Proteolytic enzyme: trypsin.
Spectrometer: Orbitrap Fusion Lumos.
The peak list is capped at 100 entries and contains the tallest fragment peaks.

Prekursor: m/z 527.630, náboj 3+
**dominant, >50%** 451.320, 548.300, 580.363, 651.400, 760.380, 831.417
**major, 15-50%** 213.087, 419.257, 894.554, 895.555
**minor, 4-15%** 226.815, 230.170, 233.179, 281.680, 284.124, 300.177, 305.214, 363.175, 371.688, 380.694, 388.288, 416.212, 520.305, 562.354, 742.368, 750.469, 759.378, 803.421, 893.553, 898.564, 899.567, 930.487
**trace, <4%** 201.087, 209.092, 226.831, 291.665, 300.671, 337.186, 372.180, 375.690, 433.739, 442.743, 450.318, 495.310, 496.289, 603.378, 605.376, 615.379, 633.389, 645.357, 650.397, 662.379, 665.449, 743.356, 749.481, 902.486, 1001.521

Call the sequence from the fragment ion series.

Converting the precursor at m/z 527.630 (3+) to neutral mass gives 1579.868 Da.

From the C-terminus, the y series, with water plus one proton (19.018) as its origin:
y1 451.320: +432.302 = K(+304.21)
y2 580.363: +129.043 = E
y3 651.400: +71.037 = A
y4 750.469: +99.069 = V
Delta (MH+ - last y): 830.41 = a gap (residues unknown)

b series read N-terminus first; origin at a proton (1.007):
b1 419.257: +418.250 = N with the terminal +304.21
b2 548.300: +129.043 = E
b3 645.357: +97.057 = P
b4 760.380: +115.023 = D
b5 831.417: +71.037 = A
b6 930.487: +99.070 = V
b7 1001.521: +71.034 = A
What is left from the last b ion to MH+ less water: 561.34 = a gap consistent with E + K(+304.21)

Matched to (tmtpro)-NEPDAVAEK(tmtpro), 1579.870 Da calc.

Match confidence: 0.99
Peak identities: {"201.087": "internal AE", "213.087": "internal PD", "281.680": "y2-H2O 2+", "284.124": "internal PDA", "305.214": "tag ion", "419.257": "b1", "451.320": "y1", "520.305": "a2", "548.300": "b2", "562.354": "y2-H2O", "580.363": "y2", "633.389": "y3-H2O", "645.357": "b3", "651.400": "y3", "742.368": "b4-H2O", "743.356": "b4-NH3", "750.469": "y4", "760.380": "b4", "803.421": "a5", "831.417": "b5", "902.486": "a6", "930.487": "b6", "1001.521": "b7"}